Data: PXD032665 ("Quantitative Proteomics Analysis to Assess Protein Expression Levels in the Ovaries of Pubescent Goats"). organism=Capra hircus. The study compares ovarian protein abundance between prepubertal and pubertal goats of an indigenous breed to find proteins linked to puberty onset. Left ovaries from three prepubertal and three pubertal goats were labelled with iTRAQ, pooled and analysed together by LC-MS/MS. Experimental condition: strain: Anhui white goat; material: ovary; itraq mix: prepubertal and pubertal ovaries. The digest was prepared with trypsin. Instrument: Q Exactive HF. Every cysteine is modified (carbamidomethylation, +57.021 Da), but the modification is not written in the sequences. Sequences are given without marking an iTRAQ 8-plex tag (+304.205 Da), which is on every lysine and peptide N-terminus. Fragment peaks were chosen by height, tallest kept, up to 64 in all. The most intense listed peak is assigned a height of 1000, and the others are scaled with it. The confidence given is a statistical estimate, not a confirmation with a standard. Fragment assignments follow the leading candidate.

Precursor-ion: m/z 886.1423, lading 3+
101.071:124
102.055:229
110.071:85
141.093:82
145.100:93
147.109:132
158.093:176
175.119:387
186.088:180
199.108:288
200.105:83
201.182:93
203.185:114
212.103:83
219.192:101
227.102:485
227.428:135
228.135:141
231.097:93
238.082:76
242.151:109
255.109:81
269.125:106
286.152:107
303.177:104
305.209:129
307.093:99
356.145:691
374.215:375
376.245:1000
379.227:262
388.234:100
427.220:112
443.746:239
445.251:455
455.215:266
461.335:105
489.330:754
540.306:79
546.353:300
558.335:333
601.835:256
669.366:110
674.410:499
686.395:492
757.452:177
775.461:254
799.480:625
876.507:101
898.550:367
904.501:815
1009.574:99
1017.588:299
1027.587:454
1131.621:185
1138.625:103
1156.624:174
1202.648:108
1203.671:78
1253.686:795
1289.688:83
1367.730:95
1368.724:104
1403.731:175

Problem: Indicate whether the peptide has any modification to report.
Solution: Nope.

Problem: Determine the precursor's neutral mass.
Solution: A neutral mass of 2655.405 Da follows from (m/z − 1.00728) × 3.

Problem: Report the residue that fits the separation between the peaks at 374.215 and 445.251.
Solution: Measured gap 71.036 versus residue mass 71.037: a match to alanine (A).

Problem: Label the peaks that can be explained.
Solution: y1 +R = 175.12; y2 +Q = 303.18; y3 +A = 374.22; y4 +A = 445.25; y5 +L = 558.34; y6 +Q = 686.40; y7 +L = 799.48; y8 +V = 898.55; y9 +E = 1027.59; y10 +E = 1156.62; y11 +P = 1253.69; y12 +N = 1367.73; b1 +A = 376.25; b2 +I = 489.33; b3 +G = 546.35; b4 +Q = 674.41; b5 +T = 775.46; b6 +E = 904.50; b7 +L = 1017.59; b8 +N = 1131.62; b9 +A = 1202.65; b10 +S = 1289.69; b11 +N = 1403.73; y1-NH3 = 158.09; y2-NH3 = 286.15; y6-NH3 = 669.37; y9-H2O = 1009.57; y10-H2O = 1138.63; b5-H2O = 757.45; a2 = 461.34; a6 = 876.51; int(GQ) = 186.09; int(PE-CO) = 199.11; int(AQ) = 200.11; int(NP) = 212.10; int(PE) = 227.10; int(LN) = 228.14; int(TE) = 231.10; int(LQ) = 242.15; int(PEE) = 356.15; int(PEEV) = 455.22; Imm-Q = 101.07; Imm-E = 102.06; cleaved tag = 305.21; y12 13C = 1368.72

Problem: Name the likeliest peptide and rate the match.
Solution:
1. AIGQTELNASNPEEVLQLAAQR: 0.99

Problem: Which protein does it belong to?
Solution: Integrator complex subunit 8 (INTS8, A0A452EK30), residues 1086 to 1107.